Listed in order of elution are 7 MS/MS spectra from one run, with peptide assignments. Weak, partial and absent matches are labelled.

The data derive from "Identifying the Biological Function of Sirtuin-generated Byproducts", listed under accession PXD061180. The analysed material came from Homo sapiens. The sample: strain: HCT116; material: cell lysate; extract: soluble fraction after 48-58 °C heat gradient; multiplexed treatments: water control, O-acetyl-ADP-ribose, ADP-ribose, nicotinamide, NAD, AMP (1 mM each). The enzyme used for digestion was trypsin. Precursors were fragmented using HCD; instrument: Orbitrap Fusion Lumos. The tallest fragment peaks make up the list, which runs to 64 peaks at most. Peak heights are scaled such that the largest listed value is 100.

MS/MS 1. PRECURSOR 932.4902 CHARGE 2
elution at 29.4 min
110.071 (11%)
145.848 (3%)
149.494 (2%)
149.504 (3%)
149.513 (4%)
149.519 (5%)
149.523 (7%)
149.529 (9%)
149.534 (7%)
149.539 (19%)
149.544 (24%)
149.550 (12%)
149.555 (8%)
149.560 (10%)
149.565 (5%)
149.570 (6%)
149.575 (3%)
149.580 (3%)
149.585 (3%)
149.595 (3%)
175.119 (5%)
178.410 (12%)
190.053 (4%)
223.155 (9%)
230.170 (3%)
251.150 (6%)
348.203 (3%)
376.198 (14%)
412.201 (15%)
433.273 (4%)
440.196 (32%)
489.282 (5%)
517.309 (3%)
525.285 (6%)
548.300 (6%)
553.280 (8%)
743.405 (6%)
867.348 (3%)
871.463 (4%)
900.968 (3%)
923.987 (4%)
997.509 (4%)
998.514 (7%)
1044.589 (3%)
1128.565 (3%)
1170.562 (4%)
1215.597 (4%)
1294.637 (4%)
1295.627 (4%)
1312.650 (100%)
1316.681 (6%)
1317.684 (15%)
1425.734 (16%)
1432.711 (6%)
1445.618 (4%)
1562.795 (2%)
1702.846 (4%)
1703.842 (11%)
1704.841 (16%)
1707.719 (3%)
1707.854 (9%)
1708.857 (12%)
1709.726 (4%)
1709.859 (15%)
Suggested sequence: [+304.2071]-QDGSESEAVAVALAGR
Confidence: tentative, 60%
Precursor neutral mass: 1862.966 Da
Marked peaks: 175.119 is y(1) +R, 1316.681 is y(14), 433.273 is b(1) +[+304.2071]-Q, 548.300 is b(2) +D, 923.987 is p-NH3^2+

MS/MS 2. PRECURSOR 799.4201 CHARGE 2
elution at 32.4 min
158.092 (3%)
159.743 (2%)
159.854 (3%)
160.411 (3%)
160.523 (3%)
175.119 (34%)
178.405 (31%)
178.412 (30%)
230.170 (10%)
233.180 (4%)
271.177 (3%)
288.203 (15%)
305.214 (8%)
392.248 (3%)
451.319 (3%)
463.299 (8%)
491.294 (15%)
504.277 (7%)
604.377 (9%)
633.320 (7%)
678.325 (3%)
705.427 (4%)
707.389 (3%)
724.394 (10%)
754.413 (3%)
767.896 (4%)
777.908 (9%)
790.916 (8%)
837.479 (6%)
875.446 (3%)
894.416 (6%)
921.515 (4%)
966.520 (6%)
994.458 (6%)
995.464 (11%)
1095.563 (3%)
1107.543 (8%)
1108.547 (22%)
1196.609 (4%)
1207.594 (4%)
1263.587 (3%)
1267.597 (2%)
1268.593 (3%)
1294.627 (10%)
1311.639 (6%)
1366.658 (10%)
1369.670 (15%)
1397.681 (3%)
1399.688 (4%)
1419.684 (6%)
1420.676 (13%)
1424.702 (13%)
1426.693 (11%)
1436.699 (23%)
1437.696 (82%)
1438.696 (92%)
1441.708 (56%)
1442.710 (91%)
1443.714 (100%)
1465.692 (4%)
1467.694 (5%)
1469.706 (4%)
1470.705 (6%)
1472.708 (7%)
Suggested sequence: [+304.2071]-WLTSQTC[+57.0215]EIR
Confidence: good, 90%
Explained intensity: 13% | Bonds covered: 6 of 9 | Protein match: WD repeat and coiled-coil-containing protein (WDCP, Q9H6R7) | Species: Homo sapiens | Precursor neutral mass: 1596.826 Da
Marked peaks: 175.119 is y(1) +R, 288.203 is y(2) +I, 678.325 is y(5) +TC[+57.0215]E, 994.458 is y(8) +TSQ, 1107.543 is y(9) +L, 491.294 is b(1) +[+304.2071]-W, 604.377 is b(2) +L, 705.427 is b(3) +T, 158.092 is y(1)-NH3, 271.177 is y(2)-NH3, 463.299 is a(1), 305.214 is cleaved tag

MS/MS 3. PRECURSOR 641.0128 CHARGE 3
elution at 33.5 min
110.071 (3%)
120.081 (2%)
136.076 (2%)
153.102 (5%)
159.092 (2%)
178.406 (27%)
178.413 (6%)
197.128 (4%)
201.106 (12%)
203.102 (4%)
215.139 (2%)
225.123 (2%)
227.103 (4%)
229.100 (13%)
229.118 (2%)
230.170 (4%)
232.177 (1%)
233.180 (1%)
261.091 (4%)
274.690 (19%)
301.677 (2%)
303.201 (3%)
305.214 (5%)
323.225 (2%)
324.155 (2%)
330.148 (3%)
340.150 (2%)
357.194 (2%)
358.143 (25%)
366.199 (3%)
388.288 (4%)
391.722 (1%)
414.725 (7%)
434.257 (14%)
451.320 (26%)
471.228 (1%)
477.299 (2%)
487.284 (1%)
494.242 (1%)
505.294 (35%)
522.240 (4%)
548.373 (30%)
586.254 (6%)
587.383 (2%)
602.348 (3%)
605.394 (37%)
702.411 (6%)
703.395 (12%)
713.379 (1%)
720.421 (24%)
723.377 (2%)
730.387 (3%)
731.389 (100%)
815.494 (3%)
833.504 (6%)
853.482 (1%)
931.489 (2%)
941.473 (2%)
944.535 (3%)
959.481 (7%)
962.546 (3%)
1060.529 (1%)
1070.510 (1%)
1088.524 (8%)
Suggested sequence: [+304.2071]-EAPEPMELDGPK[+304.2071]
Confidence: firm, 99%
Explained intensity: 80% | Bonds covered: 10 of 11 | Protein match: Signal transducer and activator of transcription 1-alpha/beta (STAT1, P42224) | Species: Homo sapiens | Precursor neutral mass: 1920.017 Da
Marked peaks: 451.320 is y(1) +K[+304.2071], 548.373 is y(2) +P, 274.690 is y(2)^2+, 605.394 is y(3) +G, 303.201 is y(3)^2+, 720.421 is y(4) +D, 833.504 is y(5) +L, 962.546 is y(6) +E, 434.257 is b(1) +[+304.2071]-E, 505.294 is b(2) +A, 602.348 is b(3) +P, 731.389 is b(4) +E, 959.481 is b(6) +PM, 1088.524 is b(7) +E, 587.383 is y(3)-H2O, 702.411 is y(4)-H2O, 703.395 is y(4)-NH3, 815.494 is y(5)-H2O, 944.535 is y(6)-H2O, 487.284 is b(2)-H2O, 713.379 is b(4)-H2O, 941.473 is b(6)-H2O, 1070.510 is b(7)-H2O, 477.299 is a(2), 931.489 is a(6), 1060.529 is a(7), 201.106 is PM-CO internal, 227.103 is PE internal, 229.100 is PM internal, 229.118 is LD internal, 261.091 is ME internal, 324.155 is PEP internal, 358.143 is EPM internal, 471.228 is PMEL internal, 586.254 is PMELD internal, 305.214 is cleaved tag

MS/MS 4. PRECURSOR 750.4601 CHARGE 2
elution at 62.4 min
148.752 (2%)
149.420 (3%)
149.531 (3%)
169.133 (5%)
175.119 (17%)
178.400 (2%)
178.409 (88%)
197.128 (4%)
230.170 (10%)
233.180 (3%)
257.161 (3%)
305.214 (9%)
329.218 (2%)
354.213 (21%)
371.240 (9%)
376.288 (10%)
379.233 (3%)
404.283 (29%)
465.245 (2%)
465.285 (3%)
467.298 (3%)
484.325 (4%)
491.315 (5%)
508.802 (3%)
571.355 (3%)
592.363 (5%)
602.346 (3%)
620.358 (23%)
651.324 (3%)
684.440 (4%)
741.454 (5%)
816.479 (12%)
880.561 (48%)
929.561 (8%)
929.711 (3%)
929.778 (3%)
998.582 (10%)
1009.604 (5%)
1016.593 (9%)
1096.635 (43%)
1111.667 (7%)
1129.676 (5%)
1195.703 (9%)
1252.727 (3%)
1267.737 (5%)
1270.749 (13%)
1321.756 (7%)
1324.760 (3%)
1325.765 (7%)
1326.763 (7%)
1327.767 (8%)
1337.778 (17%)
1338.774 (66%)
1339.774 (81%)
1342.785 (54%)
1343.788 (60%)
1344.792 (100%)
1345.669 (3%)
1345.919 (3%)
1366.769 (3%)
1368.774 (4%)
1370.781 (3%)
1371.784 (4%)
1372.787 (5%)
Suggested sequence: [+304.2071]-VSEPVLSLPVR
Confidence: firm, 99%
Explained intensity: 33% | Bonds covered: 8 of 10 | Protein match: RNA demethylase ALKBH5 (ALKBH5, Q6P6C2) | Species: Homo sapiens | Precursor neutral mass: 1498.906 Da
Marked peaks: 175.119 is y(1) +R, 371.240 is y(3) +PV, 484.325 is y(4) +L, 571.355 is y(5) +S, 684.440 is y(6) +L, 880.561 is y(8) +PV, 1009.604 is y(9) +E, 1096.635 is y(10) +S, 404.283 is b(1) +[+304.2071]-V, 491.315 is b(2) +S, 620.358 is b(3) +E, 816.479 is b(5) +PV, 929.561 is b(6) +L, 1016.593 is b(7) +S, 1129.676 is b(8) +L, 257.161 is y(2)-NH3, 354.213 is y(3)-NH3, 467.298 is y(4)-NH3, 602.346 is b(3)-H2O, 998.582 is b(7)-H2O, 1111.667 is b(8)-H2O, 376.288 is a(1), 592.363 is a(3), 741.454 is p-H2O^2+, 305.214 is cleaved tag

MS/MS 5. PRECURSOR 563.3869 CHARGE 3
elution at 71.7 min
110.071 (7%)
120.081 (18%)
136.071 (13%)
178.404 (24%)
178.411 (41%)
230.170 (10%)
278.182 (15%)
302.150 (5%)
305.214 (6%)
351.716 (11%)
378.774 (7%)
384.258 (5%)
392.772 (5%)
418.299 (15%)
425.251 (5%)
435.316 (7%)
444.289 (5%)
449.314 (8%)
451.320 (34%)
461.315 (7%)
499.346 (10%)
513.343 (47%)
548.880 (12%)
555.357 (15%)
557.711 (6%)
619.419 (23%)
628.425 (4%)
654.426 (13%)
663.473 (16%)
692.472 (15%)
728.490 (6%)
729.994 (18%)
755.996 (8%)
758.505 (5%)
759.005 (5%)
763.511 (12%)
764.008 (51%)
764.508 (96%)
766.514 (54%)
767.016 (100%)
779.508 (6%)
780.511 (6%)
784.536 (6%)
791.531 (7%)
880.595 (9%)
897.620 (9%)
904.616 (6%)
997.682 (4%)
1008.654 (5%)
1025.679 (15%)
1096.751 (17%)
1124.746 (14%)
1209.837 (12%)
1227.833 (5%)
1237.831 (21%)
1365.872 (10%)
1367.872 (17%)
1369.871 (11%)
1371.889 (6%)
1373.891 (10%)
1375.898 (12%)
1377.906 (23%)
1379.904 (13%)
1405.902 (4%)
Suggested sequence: [+304.2071]-RPLLLQVLK[+304.2071]
Confidence: firm, 99%
Explained intensity: 30% | Bonds covered: 6 of 8 | Protein match: Telomere length regulation protein TEL2 homolog (TELO2, Q9Y4R8) | Species: Homo sapiens | Precursor neutral mass: 1687.139 Da
Marked peaks: 451.320 is y(1) +K[+304.2071], 663.473 is y(3) +VL, 791.531 is y(4) +Q, 904.616 is y(5) +L, 1227.833 is y(8) +PLL, 461.315 is b(1) +[+304.2071]-R, 784.536 is b(4) +PLL, 392.772 is b(4)^2+, 897.620 is b(5) +L, 449.314 is b(5)^2+, 1025.679 is b(6) +Q, 513.343 is b(6)^2+, 1124.746 is b(7) +V, 1237.831 is b(8) +L, 619.419 is b(8)^2+, 654.426 is b(3)-NH3, 384.258 is b(4)-NH3^2+, 880.595 is b(5)-NH3, 1008.654 is b(6)-NH3, 997.682 is a(6), 1096.751 is a(7), 1209.837 is a(8), 557.711 is p-NH3^3+, 305.214 is cleaved tag

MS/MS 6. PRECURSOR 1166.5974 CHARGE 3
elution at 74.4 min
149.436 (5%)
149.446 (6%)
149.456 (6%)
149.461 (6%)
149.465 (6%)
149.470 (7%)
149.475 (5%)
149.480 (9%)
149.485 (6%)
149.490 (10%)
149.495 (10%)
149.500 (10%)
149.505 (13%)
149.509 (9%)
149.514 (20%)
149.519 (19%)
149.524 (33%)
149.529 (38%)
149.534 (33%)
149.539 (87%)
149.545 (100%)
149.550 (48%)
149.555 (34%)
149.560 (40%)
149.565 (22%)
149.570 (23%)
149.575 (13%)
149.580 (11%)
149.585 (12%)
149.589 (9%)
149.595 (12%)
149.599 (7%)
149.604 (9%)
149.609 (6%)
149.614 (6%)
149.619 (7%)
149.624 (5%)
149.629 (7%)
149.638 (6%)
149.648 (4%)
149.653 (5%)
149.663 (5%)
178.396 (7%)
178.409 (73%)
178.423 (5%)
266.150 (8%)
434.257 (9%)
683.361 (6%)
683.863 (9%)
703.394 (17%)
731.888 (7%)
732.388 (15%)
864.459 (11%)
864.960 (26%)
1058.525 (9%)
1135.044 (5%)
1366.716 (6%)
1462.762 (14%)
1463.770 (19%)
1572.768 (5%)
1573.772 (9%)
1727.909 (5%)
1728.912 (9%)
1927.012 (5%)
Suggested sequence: [+304.2071]-EPTAPESELEGQPTPPAPPPLPETWTPTAR
Confidence: tentative, 60%
Precursor neutral mass: 3496.770 Da
Marked peaks: 1058.525 is y(9), 683.361 is y(12)^2+ +PPL, 1462.762 is y(13) +P, 731.888 is y(13)^2+, 1727.909 is y(16) +PPA, 864.459 is y(16)^2+, 434.257 is b(1) +[+304.2071]-E, 703.394 is b(4) +PTA, 1572.768 is b(12), 683.863 is y(12)^2+ iso1, 1463.770 is y(13) iso1, 1573.772 is b(12) iso1, 1728.912 is y(16) iso1

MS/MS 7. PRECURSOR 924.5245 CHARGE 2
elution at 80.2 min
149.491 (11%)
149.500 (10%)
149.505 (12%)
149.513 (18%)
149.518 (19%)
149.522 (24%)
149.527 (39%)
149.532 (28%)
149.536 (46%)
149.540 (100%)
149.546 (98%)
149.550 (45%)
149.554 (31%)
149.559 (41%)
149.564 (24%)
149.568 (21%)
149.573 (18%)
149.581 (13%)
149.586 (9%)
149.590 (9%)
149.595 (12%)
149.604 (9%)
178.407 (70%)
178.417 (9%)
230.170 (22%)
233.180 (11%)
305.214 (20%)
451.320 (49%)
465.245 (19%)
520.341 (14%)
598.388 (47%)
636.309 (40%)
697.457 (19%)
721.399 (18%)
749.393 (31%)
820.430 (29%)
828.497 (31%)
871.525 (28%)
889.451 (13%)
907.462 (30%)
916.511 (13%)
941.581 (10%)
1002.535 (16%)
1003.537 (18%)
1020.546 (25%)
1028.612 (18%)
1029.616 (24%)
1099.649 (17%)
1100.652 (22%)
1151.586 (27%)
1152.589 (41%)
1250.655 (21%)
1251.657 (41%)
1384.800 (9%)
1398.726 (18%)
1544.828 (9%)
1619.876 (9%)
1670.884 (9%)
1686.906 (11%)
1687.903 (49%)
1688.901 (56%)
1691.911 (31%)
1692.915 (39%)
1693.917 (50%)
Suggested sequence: [+304.2071]-C[+57.0215]GNIASIMVFK[+304.2071]
Confidence: firm, 99%
Explained intensity: 30% | Bonds covered: 9 of 10 | Protein match: Serine/threonine-protein phosphatase 6 catalytic subunit (PPP6C, O00743) | Species: Homo sapiens | Precursor neutral mass: 1847.034 Da
Marked peaks: 451.320 is y(1) +K[+304.2071], 598.388 is y(2) +F, 697.457 is y(3) +V, 828.497 is y(4) +M, 941.581 is y(5) +I, 1028.612 is y(6) +S, 1099.649 is y(7) +A, 465.245 is b(1) +[+304.2071]-C[+57.0215], 636.309 is b(3) +GN, 749.393 is b(4) +I, 820.430 is b(5) +A, 907.462 is b(6) +S, 1020.546 is b(7) +I, 1151.586 is b(8) +M, 1250.655 is b(9) +V, 889.451 is b(6)-H2O, 1002.535 is b(7)-H2O, 721.399 is a(4), 305.214 is cleaved tag, 1003.537 is b(7)-H2O iso1, 1100.652 is y(7) iso1